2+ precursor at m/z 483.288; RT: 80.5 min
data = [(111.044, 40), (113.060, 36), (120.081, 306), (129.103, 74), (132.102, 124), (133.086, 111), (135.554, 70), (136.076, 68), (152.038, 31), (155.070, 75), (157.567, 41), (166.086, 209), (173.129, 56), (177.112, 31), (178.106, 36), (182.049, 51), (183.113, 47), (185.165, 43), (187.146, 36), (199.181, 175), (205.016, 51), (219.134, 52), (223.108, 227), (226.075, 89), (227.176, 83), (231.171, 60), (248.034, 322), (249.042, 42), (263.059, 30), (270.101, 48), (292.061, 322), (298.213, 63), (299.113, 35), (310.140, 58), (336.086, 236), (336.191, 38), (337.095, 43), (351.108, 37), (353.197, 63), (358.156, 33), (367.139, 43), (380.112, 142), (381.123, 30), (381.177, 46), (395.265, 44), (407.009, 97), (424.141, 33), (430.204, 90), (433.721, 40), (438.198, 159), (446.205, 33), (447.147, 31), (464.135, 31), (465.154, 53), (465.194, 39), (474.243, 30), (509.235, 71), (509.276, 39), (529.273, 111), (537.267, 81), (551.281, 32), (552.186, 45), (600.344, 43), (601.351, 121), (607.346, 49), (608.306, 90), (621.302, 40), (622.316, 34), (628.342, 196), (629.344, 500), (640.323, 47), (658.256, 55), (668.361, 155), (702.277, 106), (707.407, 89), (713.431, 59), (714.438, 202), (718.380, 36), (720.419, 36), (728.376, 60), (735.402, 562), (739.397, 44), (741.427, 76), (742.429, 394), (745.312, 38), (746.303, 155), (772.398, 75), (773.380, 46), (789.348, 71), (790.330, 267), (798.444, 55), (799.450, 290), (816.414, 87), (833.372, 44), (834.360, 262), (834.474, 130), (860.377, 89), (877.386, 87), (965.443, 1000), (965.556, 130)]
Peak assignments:
* 132.102 = y1
* 231.171 = y2
* 668.361 = y6
* 739.397 = y7
* 227.176 = b2
* 298.213 = b3
* 395.265 = b4
* 607.346 = b6
* 735.402 = b7
* 834.474 = b8
* 718.380 = b7-17
* 199.181 = a2
* 707.407 = a7
Peptide: IIAPPDQVI - 90%
Chemical formula: C45H76N10O13 | Intensity explained: 15% | Backbone bonds with an ion: 6 of 8 | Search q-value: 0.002 | Species: Homo sapiens | Precursor neutral mass: 964.561 Da | Order not fixed by the main ion series: P5-D6

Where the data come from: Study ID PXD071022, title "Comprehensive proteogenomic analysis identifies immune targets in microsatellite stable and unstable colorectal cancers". Sample organism: Homo sapiens. The sample: material: primary tumor tissue (colon); clinical group: colorectal adenocarcinoma; extract: HLA class I peptides (W6/32 immunoprecipitation). Take into account that no protease digestion was applied to these peptides. MS used: Orbitrap Ascend.